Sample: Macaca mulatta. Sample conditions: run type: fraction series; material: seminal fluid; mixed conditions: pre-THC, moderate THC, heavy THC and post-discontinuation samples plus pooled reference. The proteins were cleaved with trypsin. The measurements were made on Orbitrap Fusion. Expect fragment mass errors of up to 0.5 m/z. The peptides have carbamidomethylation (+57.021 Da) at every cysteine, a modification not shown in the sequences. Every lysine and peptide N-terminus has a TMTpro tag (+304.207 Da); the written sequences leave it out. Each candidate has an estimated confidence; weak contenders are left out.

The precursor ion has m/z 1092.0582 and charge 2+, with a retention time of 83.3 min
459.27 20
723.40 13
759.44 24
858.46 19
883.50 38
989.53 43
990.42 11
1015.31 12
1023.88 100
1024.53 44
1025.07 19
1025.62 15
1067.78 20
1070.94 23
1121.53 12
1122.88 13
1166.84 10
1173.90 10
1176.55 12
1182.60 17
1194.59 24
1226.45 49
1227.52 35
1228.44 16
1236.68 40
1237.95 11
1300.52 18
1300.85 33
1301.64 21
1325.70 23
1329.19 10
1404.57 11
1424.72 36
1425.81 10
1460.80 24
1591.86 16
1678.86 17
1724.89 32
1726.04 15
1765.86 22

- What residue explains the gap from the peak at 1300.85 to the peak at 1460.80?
  Gap 159.95: cysteine (C) with carbamidomethylation, residue mass 160.03.

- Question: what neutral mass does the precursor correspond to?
  2182.102 Da, where the mass equals 2 times (m/z − 1.00728).

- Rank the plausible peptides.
  LSSMCPTIMVGQDGQVR
Match confidence: 0.99

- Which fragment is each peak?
  y4 (459.27); y7 (759.44); y8 (858.46); y9 (989.53); y12 (1300.85); y13 (1460.80); y15 (1678.86); y16 (1765.86); b4 (723.40); b5 (883.50); b8 (1194.59); b9 (1325.70); b10 (1424.72); b13 (1724.89); y14 or b12-H2O (1591.86); y9 isotope (990.42); b10 isotope (1425.81); b13 isotope (1726.04)